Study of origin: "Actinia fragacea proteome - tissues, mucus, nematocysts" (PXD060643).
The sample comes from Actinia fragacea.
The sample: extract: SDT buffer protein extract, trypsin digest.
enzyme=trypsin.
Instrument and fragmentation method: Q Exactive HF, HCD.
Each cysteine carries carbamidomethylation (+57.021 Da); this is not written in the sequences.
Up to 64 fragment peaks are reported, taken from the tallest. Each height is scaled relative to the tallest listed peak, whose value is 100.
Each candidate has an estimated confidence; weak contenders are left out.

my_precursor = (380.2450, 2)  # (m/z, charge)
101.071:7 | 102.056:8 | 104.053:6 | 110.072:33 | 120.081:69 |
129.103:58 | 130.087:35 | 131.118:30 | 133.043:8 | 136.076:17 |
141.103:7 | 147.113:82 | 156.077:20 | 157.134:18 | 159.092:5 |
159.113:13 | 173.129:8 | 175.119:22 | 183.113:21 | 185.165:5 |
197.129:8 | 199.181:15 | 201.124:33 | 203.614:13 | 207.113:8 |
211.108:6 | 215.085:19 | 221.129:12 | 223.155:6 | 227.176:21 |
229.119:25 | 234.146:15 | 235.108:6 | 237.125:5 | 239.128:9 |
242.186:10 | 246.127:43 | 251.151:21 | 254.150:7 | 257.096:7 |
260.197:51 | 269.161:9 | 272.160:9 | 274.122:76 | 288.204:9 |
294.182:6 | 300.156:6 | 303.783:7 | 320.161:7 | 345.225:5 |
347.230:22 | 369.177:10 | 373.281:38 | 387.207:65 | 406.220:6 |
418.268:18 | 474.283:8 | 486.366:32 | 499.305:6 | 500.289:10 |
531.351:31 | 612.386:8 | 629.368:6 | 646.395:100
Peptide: MAALLLK - 0.90
Calculated monoisotopic mass: 758.4724 Da | Bond coverage: 4 of 6 | Neutral mass: 758.475 Da
Annotation:
101.071:7 none | 102.056:8 none | 104.053:6 immonium M | 110.072:33 none | 120.081:69 none |
129.103:58 y1-H2O | 130.087:35 y1-NH3 | 131.118:30 none | 133.043:8 none | 136.076:17 none |
141.103:7 none | 147.113:82 y1 | 156.077:20 none | 157.134:18 none | 159.092:5 none |
159.113:13 none | 173.129:8 none | 175.119:22 none | 183.113:21 none | 185.165:5 none |
197.129:8 none | 199.181:15 none | 201.124:33 none | 203.614:13 none | 207.113:8 none |
211.108:6 none | 215.085:19 none | 221.129:12 none | 223.155:6 none | 227.176:21 none |
229.119:25 none | 234.146:15 none | 235.108:6 none | 237.125:5 none | 239.128:9 none |
242.186:10 y2-H2O | 246.127:43 a3 | 251.151:21 none | 254.150:7 none | 257.096:7 none |
260.197:51 y2 | 269.161:9 none | 272.160:9 none | 274.122:76 b3 | 288.204:9 none |
294.182:6 none | 300.156:6 none | 303.783:7 none | 320.161:7 none | 345.225:5 none |
347.230:22 none | 369.177:10 none | 373.281:38 y3 | 387.207:65 b4 | 406.220:6 none |
418.268:18 none | 474.283:8 none | 486.366:32 y4 | 499.305:6 none | 500.289:10 b5 |
531.351:31 none | 612.386:8 none | 629.368:6 none | 646.395:100 none